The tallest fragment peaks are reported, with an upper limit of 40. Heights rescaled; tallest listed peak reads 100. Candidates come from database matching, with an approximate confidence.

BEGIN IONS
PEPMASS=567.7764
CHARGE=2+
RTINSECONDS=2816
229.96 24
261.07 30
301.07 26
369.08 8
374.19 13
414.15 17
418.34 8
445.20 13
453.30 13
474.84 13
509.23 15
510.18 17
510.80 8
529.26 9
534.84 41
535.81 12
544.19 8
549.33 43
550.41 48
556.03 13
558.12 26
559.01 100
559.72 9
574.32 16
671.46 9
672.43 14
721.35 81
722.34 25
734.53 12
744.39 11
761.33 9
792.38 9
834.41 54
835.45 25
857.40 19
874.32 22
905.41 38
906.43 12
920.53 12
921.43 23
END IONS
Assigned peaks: 559.01 -> parent-H2O(2+); 721.35 -> y7; 834.41 -> y8; 905.41 -> y9; 261.07 -> y3; 301.07 -> b3; 835.45 -> y8+i; 722.34 -> y7+i; 229.96 -> b2; 874.32 -> b8; 857.40 -> b8-NH3; 414.15 -> b4; 510.18 -> y10(2+); 574.32 -> y6; 374.19 -> y4; 453.30 -> y9(2+); 445.20 -> y5; 906.43 -> y9+i; 761.33 -> b7; 544.19 -> b5-NH3
Ranking:
- DNALM(+15.99)EALGGK (0.99)
PTMs: oxidation on M5
Formula: C46H79N13O18S
Calculated monoisotopic mass: 1133.5387 Da
Mass error: -0.4 ppm
Intensity explained: 62%
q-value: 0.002
Precursor neutral mass: 1133.538 Da
Cleavage: one end was not made by the enzyme

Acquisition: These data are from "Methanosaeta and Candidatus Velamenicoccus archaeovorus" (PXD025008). Recorded for this sample: run type: fraction series; organism: Methanosaeta and Candidatus Velamenicoccus archaeovorus (enrichment culture); material: cells; medium: methanogenic medium with limonene as carbon source; fraction: gel slice 02. Digestion was done with trypsin. Spectra were recorded on LTQ Orbitrap Velos using CID fragmentation. Fragment m/z values are accurate only to about 0.5.